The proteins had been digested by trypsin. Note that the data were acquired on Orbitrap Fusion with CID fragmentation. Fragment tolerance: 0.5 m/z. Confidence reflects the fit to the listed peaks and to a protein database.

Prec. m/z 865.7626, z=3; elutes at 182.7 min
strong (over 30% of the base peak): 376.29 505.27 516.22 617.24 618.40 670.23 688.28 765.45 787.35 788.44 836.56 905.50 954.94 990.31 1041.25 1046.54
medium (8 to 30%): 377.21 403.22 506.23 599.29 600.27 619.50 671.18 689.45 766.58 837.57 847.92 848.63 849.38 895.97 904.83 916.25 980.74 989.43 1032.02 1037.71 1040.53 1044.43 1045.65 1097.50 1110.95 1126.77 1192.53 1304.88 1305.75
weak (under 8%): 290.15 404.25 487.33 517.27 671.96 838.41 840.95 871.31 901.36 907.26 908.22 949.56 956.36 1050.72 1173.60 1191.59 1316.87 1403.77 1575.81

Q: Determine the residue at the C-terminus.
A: Lysine (K)

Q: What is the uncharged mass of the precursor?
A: 2594.266 Da, from (m/z − 1.00728) × 3.

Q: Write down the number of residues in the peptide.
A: Length: 21 residues.

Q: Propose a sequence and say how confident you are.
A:
1. [+42.0106]-AC[+57.0215]EITAVNDDLDDATIAFIEK[+229.1629]	99%

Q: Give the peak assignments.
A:
y1: 376.29
y1 iso1: 377.21
b3: 403.22
b3 iso1: 404.25
y2-H2O: 487.33
y2: 505.27
y2 iso1: 506.23
b4: 516.22
b4 iso1: 517.27
b5-H2O: 599.29
b5-H2O iso1: 600.27
b5: 617.24
y3: 618.40
y3 iso1: 619.50
b6-H2O: 670.23
b6-H2O iso1: 671.18
b6: 688.28
b6 iso1: 689.45
y4: 765.45
y4 iso1: 766.58
b7: 787.35
b7 iso1: 788.44
y5: 836.56
y5 iso1: 837.57
y13++: 847.92
b16-H2O++: 871.31
y14-H2O++: 895.97
b8: 901.36
y14++: 904.83
b17++: 916.25
y6: 949.56
y15++: 954.94
b18++: 989.43
y16++: 990.31
y17-NH3++ or y17-H2O++: 1032.02
y17++: 1040.53
y7: 1050.72
y18++: 1097.50
b20++: 1110.95

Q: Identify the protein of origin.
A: ParB/Sulfiredoxin domain-containing protein (PAPYR_12394, A0ABQ8U5N4), residues 539 to 559; the same sequence is also encoded elsewhere (other genes: 32).

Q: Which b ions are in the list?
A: b3, b4, b5, b6, b7, b8, b17, b18 and b20.

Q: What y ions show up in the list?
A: y1, y2, y3, y4, y5, y6, y7, y13, y14, y15, y16, y17 and y18.

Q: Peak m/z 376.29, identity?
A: m/z 376.29 is assigned as y1, that is, the last residue (K), charge 1+.